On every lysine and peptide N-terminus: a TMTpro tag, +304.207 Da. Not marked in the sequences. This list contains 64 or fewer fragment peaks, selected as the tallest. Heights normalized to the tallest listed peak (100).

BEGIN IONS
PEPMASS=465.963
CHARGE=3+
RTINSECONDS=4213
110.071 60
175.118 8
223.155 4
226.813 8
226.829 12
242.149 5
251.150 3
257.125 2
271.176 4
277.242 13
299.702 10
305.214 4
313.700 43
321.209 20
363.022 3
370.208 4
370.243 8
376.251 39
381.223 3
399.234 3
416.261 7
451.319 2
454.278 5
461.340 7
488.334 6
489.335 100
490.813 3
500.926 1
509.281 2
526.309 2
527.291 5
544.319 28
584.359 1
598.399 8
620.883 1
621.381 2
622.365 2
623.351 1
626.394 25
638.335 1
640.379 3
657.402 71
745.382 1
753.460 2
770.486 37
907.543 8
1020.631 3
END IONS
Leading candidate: ALHILQQLR (prob. 99%)
Modified residues: only the fixed ones
Intensity explained: 85%
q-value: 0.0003
Neutral mass: 1394.867 Da
Assignments: 489.34 is b2; 657.40 is y5; 110.07 is imm H; 313.70 is b3^2+; 376.25 is b1; 770.49 is y6; 544.32 is y4; 626.39 is b3; 598.40 is a3; 907.54 is y7; 175.12 is y1; 370.24 is b4^2+; 416.26 is y3; 461.34 is a2; 242.15 is int. LQ; 527.29 is y4-NH3; 454.28 is y7^2+; 370.21 is int. LQQ; 223.16 is int. LH-CO; 271.18 is y2-NH3; 305.21 is intact tag; 251.15 is int. LH; 1020.63 is y8; 399.23 is y3-NH3; 640.38 is y5-NH3; 490.81 is b6^2+; 257.13 is int. QQ; 526.31 is y4-H2O; 753.46 is y6-NH3

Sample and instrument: Proteins were cut into peptides with trypsin. The instrument was Orbitrap Fusion Lumos.